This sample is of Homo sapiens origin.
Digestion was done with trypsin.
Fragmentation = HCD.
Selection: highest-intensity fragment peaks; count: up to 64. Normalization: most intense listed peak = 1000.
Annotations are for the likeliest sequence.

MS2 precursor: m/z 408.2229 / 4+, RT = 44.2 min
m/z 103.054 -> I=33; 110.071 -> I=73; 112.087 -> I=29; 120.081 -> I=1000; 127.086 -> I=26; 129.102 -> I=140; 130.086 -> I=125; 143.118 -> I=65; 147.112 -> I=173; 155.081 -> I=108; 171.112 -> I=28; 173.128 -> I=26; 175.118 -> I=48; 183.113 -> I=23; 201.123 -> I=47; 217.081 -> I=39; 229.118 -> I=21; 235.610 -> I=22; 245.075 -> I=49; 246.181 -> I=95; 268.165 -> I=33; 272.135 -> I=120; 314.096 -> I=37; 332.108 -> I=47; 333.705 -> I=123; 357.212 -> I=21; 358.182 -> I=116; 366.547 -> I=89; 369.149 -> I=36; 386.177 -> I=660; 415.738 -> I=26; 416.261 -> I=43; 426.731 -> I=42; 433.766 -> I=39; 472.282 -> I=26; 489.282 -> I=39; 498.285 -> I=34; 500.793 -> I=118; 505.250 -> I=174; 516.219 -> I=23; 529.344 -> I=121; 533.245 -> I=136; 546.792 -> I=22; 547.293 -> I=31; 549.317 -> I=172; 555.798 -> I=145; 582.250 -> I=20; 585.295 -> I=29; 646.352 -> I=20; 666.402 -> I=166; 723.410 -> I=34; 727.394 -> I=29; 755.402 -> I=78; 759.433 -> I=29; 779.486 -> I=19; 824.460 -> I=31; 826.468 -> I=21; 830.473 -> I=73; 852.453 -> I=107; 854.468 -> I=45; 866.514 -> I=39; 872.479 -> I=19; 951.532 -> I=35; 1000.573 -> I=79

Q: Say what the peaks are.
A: 147.112 -> y1; 246.181 -> y2; 646.352 -> y5; 759.433 -> y6; 830.473 -> y7; 415.738 -> y7 2+; 472.282 -> y8 2+; 1000.573 -> y9; 500.793 -> y9 2+; 549.317 -> y10 2+; 366.547 -> y10 3+; 272.135 -> b2; 386.177 -> b3; 533.245 -> b4; 129.102 -> y1-H2O; 130.086 -> y1-NH3; 357.212 -> y3-H2O; 369.149 -> b3-NH3; 516.219 -> b4-NH3; 358.182 -> a3; 505.250 -> a4; 127.086 -> PG-CO internal; 143.118 -> GL-CO internal; 155.081 -> PG internal; 171.112 -> GL internal; 201.123 -> EV-CO internal; 217.081 -> DE-CO internal; 229.118 -> EV internal; 245.075 -> DE internal; 268.165 -> PGL internal; 112.087 -> imm. R-NH3; 120.081 -> imm. F

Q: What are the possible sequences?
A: RDNFPGLALRDEVK, 0.99

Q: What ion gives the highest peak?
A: m/z 120.081 corresponds to imm. F, i.e. the immonium ion of phenylalanine.